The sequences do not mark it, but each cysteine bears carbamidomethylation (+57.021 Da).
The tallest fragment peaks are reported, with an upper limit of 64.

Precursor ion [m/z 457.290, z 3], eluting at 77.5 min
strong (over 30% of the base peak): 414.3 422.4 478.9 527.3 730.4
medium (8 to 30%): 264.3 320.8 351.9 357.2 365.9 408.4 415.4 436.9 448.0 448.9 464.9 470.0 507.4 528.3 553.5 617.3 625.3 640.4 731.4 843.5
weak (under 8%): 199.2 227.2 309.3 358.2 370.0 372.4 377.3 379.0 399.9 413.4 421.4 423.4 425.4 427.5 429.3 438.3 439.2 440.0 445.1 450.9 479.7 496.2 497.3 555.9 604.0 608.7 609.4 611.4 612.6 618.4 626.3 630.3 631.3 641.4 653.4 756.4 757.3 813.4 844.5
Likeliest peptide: YTRPVIILGPLK
Match confidence: 0.99
Formula: C66H112N16O15; Intensity explained: 74%; Bond coverage: 7 of 11; Observed mass: 1368.848 Da
Annotated peaks:
* 422.4 = b7++
* 414.3 = y4
* 478.9 = b8++
* 527.3 = y5
* 730.4 = b6
* 843.5 = b7
* 640.4 = y6
* 320.8 = y6++
* 365.9 = b6++
* 617.3 = b5
* 415.4 = y4 13C
* 528.3 = y5 13C
* 357.2 = y3
* 507.4 = b9++
* 731.4 = b6 13C
* 264.3 = y5++
* 470.0 = b8-H2O++
* 553.5 = y10++
* 844.5 = b7 13C
* 641.4 = y6 13C
* 618.4 = b5 13C
* 377.3 = y7++
* 358.2 = y3 13C
* 555.9 = b10++

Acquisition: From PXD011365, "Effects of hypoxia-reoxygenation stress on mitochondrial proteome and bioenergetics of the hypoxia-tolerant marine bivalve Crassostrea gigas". Taxonomy: Magallana gigas. Recorded for this sample: material: gill mitochondria; extract: phosphoprotein-enriched mitochondrial proteins. The protease used was trypsin. Acquired with CID fragmentation. Fragment tolerance: 0.5 m/z.